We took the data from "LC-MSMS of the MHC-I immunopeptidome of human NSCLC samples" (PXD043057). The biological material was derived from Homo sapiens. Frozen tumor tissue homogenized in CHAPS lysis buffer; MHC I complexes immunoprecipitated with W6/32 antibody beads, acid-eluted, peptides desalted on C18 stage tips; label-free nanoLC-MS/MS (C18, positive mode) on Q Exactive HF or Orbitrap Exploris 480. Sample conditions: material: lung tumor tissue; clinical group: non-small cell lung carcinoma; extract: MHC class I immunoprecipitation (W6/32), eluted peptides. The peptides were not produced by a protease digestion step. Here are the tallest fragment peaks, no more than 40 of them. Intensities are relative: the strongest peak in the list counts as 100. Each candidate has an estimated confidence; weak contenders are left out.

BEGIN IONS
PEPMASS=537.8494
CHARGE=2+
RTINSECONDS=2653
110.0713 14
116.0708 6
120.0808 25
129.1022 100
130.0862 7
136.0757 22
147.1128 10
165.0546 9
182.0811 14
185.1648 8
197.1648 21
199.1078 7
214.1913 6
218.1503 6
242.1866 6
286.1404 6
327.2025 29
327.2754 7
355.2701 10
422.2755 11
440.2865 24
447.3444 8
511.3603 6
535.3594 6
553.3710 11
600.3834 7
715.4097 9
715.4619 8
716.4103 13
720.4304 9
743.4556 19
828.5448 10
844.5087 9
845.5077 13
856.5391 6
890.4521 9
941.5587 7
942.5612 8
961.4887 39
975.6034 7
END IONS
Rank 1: KIIPTKIVY
ID confidence: very strong, 99%
Calculated monoisotopic mass: 1073.6849 Da | Error: -0.6 ppm | Explained intensity: 18% | Cleavages seen: 4 of 8 | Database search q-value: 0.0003 | Source protein: BRCA2-interacting transcriptional repressor EMSY (EMSY, Q7Z589) | Residues: 650-658 | Taxon: Homo sapiens | Neutral mass: 1073.684 Da | Residues whose order the peaks leave open: K1-I2, P4-T5, K6-V8
What each peak is:
imm. Y 136.0757
y1 182.0811
a2 214.1913
b4-NH3++ 218.1503
b2 242.1866
a3 327.2754
b3 355.2701
b5-H2O 535.3594
b5 553.3710
y6 720.4304